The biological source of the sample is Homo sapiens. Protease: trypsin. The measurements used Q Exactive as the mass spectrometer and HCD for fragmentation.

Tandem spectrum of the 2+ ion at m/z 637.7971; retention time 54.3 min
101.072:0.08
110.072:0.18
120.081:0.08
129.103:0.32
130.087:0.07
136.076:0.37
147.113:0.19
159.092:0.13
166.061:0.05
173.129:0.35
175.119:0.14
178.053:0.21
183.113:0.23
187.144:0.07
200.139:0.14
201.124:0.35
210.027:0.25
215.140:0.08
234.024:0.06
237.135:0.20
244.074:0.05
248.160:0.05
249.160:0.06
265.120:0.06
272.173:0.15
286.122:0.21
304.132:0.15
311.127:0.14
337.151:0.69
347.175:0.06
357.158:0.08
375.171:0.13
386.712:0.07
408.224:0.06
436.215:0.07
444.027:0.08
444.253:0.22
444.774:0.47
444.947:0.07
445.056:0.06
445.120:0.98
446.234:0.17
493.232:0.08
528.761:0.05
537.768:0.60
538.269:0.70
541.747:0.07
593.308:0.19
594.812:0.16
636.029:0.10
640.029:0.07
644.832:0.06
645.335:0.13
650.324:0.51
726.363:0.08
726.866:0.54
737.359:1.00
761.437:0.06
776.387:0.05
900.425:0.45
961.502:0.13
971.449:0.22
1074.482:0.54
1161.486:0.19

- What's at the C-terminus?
  Arginine, written R.

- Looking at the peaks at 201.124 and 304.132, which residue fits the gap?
  The spacing of 103.008 matches cysteine (C), whose residue mass is 103.009.

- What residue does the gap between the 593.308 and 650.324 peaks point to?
  The match is glycine (G): gap 57.016, residue mass 57.021.

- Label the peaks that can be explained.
  120.081 Imm-F | 136.076 Imm-Y | 173.129 a2 | 175.119 y1 | 183.113 b2-H2O | 201.124 b2 | 272.173 y2 | 286.122 b3-H2O | 304.132 b3 | 347.175 a4 | 357.158 b4-H2O | 375.171 b4 | 446.234 y4 | 593.308 y5 | 650.324 y6 | 737.359 y7 | 900.425 y8 | 971.449 y9 | 1074.482 y10 | 1161.486 y11

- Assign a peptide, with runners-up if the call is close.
  LSCAYSGFSSPR
Probability: 0.99

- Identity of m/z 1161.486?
  The annotation at m/z 1161.486 is y11, which stands for the last 11 residues (SCAYSGFSSPR), charge 1+.

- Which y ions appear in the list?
  y1, y2, y4, y5, y6, y7, y8, y9, y10 and y11.

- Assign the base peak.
  That peak, m/z 737.359, is y7: the last 7 residues (SGFSSPR), charge 1+.

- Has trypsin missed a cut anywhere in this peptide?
  Missed cleavages: none.